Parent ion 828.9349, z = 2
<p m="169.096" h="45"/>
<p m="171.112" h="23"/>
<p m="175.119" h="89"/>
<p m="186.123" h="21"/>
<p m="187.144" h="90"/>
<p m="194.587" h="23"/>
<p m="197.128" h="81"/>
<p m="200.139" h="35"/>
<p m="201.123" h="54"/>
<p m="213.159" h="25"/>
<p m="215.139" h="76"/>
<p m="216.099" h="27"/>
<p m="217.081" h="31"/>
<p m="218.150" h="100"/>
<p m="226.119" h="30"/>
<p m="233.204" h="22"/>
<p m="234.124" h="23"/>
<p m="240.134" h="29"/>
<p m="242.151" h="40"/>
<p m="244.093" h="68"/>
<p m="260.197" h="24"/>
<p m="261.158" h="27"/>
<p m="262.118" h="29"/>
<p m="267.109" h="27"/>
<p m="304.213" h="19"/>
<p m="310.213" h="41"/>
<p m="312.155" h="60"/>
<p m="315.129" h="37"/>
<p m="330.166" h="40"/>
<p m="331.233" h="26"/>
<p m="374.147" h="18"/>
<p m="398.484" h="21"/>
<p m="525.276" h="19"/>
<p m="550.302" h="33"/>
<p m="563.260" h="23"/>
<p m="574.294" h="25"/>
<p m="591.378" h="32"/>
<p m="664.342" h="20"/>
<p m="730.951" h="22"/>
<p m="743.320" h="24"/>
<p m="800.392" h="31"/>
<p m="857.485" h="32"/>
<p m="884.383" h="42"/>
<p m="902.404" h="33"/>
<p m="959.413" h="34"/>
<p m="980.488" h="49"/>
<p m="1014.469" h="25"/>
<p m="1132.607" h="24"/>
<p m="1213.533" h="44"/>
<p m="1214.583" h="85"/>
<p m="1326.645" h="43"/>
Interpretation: ITDLDGNAHEFLIAK
Certainty: 0.99
Modified residues: none
Error: +2.0 ppm
Backbone bonds with an ion: 8 of 14
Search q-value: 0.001
From protein: DNA-directed RNA polymerase subunit beta' (rpoC, Q1LI21)
Taxon: Cupriavidus metallidurans
Neutral mass: 1655.855 Da
Termini: one end was not made by the enzyme
Stretches of unproven order: I1-T2, L4-D5, G6-A8, H9-E10, A14-K15
Fragment ions: 187.144: a2; 197.128: b2-H2O; 200.139: y2-H2O; 201.123: y2-NH3; 215.139: b2; 218.150: y2; 312.155: b3-H2O; 330.166: b3; 331.233: y3; 550.302: y10++; 591.378: y5; 664.342: y12++; 800.392: b8; 857.485: y7; 1213.533: b11; 1326.645: b12

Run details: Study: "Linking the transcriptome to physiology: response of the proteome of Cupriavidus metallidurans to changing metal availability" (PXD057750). The sample is from Cupriavidus metallidurans CH34. Sample details: medium: Tris-buffered mineral salt medium with sodium gluconate. Enzyme used for proteolysis: trypsin. Which instrument and fragmentation? Orbitrap Exploris 480 and HCD.